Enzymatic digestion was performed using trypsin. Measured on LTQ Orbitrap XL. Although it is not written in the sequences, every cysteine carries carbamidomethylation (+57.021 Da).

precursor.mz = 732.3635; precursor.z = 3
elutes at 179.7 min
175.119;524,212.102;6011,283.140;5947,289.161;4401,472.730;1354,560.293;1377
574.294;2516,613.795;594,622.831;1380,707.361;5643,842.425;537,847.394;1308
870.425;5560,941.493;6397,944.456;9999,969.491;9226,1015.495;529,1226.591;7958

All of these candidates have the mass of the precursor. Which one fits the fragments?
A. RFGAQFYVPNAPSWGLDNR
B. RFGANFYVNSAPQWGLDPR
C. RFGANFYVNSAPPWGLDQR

RFGAQFYVPNAPSWGLDNR, listed as A. Ion matches (b and y): 12 for A, 1 for B and 1 for C.

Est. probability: 99%
Peak assignments:
ion	m/z
y(1)	175.119
int(PN)	212.102
int(PNA)	283.140
y(2)	289.161
y(8)(2+)	472.730
b(5)	560.293
y(5)	574.294
y(11)(2+)	613.795
b(6)	707.361
a(7)	842.425
b(7)	870.425
a(8)	941.493
y(8)	944.456
b(8)	969.491
y(9)	1015.495
y(11)	1226.591